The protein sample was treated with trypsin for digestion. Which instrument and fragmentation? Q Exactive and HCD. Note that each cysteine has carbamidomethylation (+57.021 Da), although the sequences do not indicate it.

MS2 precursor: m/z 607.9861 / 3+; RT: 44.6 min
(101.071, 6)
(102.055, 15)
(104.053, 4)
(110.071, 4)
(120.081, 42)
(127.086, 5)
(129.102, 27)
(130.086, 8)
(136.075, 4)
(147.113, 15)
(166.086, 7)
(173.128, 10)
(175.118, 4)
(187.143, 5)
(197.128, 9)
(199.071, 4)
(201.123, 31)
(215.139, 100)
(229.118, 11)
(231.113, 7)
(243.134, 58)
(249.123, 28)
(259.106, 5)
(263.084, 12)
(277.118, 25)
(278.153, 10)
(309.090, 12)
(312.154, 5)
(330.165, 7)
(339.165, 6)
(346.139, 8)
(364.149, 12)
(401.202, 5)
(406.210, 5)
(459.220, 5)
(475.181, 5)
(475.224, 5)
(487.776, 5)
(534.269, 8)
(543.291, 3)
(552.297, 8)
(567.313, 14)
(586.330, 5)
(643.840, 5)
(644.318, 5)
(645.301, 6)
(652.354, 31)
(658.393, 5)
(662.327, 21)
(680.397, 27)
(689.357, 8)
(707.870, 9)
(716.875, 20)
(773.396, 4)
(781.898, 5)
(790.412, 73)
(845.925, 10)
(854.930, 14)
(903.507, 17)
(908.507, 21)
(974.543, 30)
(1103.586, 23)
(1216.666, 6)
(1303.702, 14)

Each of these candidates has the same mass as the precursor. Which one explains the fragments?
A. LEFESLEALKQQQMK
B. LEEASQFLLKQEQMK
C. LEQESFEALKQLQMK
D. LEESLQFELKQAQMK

A
Matched b and y fragment ions: 16 for A, 6 for B, 6 for C and 6 for D.

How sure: firm
Peak identities: imm Q 101.071 | imm E 102.055 | imm M 104.053 | imm F 120.081 | y1-H2O+ 129.102 | y1-NH3+ 130.086 | y1+ 147.113 | int(SL-CO) 173.128 | int(SL) 201.123 | a2+ 215.139 | b2+ 243.134 | int(EF-CO) 249.123 | int(EF-H2O) 259.106 | int(EF) 277.118 | y2+ 278.153 | int(ESL-H2O) 312.154 | int(ESL) 330.165 | int(FES-H2O) 346.139 | int(FES) 364.149 | int(SLEA) 401.202 | y3+ 406.210 | y8++ 487.776 | y4+ 534.269 | y9-H2O++ 543.291 | y9++ 552.297 | y11-NH3++ 643.840 | y5-NH3+ 645.301 | y11++ 652.354 | y5+ 662.327 | y12-H2O++ 707.870 | y12++ 716.875 | y6-NH3+ 773.396 | y13-NH3++ 781.898 | y14-H2O++ 845.925 | y14++ 854.930 | y7+ 903.507 | y8+ 974.543 | y9+ 1103.586 | y10+ 1216.666 | y11+ 1303.702